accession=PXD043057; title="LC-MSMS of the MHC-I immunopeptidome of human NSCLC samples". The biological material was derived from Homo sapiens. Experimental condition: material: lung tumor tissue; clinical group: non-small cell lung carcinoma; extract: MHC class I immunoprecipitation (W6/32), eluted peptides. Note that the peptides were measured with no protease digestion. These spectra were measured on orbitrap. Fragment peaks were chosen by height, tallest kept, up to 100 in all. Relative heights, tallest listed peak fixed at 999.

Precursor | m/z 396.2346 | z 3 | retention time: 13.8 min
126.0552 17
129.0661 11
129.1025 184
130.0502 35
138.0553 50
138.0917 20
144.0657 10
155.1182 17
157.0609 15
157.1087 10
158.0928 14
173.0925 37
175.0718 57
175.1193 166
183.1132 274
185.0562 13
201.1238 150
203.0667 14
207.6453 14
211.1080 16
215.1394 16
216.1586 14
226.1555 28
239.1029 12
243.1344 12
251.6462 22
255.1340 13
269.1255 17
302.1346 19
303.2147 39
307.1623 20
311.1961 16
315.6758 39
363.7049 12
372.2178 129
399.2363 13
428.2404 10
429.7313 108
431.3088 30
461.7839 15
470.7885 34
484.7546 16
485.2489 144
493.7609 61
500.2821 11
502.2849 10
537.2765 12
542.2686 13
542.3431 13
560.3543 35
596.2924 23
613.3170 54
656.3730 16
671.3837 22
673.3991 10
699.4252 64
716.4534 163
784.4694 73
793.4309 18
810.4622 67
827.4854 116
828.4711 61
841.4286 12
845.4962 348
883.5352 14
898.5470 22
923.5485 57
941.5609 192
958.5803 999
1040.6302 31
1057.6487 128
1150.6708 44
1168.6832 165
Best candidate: EVLEREKKR (confident)
Mods: none
Molecular formula: C50H91N17O16
Precursor error: -0.8 ppm
Intensity explained: 56%
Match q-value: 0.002
Source protein: Signal-transducing adaptor protein 1 (STAP1, Q9ULZ2)
Protein's organism: Homo sapiens
Neutral mass: 1185.682 Da
Residues the ladder does not order: none
Fragment assignments:
* 958.5803 = y7
* 845.4962 = y6
* 941.5609 = y7-NH3
* 175.1193 = y1
* 716.4534 = y5
* 201.1238 = a2
* 1057.6487 = y8
* 827.4854 = y6-H2O
* 699.4252 = y5-NH3
* 828.4711 = y6-NH3
* 303.2147 = y2
* 560.3543 = y4
* 470.7885 = y7-H2O^2
* 1040.6302 = y8-NH3
* 431.3088 = y3
* 211.1080 = b2-H2O
* 215.1394 = internal-LE-CO
* 207.6453 = y3-NH3^2
* 158.0928 = y1-NH3
* 216.1586 = y3^2
* 399.2363 = internal-LER
* 542.3431 = y4-H2O
* 243.1344 = internal-LE
* 157.1087 = y1-H2O